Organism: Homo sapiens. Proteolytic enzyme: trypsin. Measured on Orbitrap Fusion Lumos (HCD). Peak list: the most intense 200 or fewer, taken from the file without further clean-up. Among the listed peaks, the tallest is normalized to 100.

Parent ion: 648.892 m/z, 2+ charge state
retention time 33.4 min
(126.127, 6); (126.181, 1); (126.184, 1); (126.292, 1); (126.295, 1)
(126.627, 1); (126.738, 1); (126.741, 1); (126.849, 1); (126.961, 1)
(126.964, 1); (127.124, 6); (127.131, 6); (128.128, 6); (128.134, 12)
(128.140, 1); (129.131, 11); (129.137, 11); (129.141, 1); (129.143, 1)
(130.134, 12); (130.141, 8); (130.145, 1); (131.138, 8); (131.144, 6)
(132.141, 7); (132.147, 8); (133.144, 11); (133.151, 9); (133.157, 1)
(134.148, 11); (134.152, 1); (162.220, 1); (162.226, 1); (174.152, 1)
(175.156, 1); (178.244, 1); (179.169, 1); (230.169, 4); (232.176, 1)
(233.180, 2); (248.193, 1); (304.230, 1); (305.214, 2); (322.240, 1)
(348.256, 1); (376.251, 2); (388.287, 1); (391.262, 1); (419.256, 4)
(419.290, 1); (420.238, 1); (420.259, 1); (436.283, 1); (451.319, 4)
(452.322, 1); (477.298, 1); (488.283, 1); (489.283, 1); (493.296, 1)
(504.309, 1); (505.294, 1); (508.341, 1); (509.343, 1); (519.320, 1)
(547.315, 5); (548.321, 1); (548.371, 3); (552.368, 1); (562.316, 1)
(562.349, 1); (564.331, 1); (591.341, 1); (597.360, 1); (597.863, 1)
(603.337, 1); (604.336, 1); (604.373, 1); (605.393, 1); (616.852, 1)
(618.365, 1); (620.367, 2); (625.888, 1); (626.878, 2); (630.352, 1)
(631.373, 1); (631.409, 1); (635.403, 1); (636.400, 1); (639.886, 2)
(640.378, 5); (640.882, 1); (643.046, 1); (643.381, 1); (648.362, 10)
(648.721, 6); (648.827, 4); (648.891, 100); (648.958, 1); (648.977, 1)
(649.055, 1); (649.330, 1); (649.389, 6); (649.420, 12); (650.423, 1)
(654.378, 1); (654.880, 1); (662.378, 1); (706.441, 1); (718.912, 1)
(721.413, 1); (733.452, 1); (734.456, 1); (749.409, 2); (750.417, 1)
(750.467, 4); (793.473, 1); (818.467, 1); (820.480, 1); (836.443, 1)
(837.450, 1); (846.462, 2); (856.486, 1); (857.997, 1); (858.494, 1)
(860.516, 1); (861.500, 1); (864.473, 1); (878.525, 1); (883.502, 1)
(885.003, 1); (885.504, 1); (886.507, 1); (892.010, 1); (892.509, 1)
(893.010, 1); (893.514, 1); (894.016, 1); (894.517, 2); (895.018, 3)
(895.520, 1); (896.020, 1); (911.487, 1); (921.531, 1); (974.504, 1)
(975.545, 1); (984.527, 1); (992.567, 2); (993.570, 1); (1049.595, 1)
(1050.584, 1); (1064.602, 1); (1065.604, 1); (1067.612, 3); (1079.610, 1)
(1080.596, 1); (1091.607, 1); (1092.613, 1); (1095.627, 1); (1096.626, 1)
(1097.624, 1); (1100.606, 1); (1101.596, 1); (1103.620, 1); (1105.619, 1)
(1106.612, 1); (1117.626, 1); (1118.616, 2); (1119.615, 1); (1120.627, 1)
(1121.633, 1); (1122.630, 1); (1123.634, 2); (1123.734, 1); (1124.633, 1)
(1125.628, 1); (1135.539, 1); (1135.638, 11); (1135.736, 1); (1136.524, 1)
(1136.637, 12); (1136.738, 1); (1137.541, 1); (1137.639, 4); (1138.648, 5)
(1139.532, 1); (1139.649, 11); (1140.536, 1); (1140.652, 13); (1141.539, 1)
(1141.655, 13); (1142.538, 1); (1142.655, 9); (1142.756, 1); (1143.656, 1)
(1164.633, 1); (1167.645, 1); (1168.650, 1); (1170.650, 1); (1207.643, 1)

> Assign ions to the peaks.
451.319 = y1 +K[TMTpro], 548.371 = y2 +P, 635.403 = y3 +S, 706.441 = y4 +A, 793.473 = y5 +S, 921.531 = y6 +Q, 376.251 = b1 +[TMTpro]-A, 504.309 = b2 +Q, 591.341 = b3 +S, 662.378 = b4 +A, 749.409 = b5 +S, 846.462 = b6 +P, 348.256 = a1, 721.413 = a5, 818.467 = a6, 639.886 = p-H2O++, 640.378 = p-NH3++, 648.891 = p++, 305.214 = intact tag, 126.127 = reporter ion, 127.124 = reporter ion, 127.131 = reporter ion, 128.128 = reporter ion, 128.134 = reporter ion, 128.140 = reporter ion, 129.131 = reporter ion, 129.137 = reporter ion, 129.141 = reporter ion, 129.143 = reporter ion, 130.134 = reporter ion, 130.141 = reporter ion, 130.145 = reporter ion, 131.138 = reporter ion, 131.144 = reporter ion, 132.141 = reporter ion, 132.147 = reporter ion, 133.144 = reporter ion, 133.151 = reporter ion, 133.157 = reporter ion, 134.148 = reporter ion, 134.152 = reporter ion, 452.322 = y1 isotope, 640.882 = p-NH3++ isotope, 750.417 = b5 isotope

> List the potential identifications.
[TMTpro]-AQSASPK[TMTpro], probability 99%

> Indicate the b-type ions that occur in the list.
b1, b2, b3, b4, b5 and b6.

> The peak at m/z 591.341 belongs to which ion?
Peak m/z 591.341 -> b3: the first 3 residues (AQS), charge 1+.

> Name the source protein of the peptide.
Ubiquitin carboxyl-terminal hydrolase 33 (USP33, Q8TEY7), residues 457 to 463.

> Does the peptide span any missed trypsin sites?
Missed cleavages: none.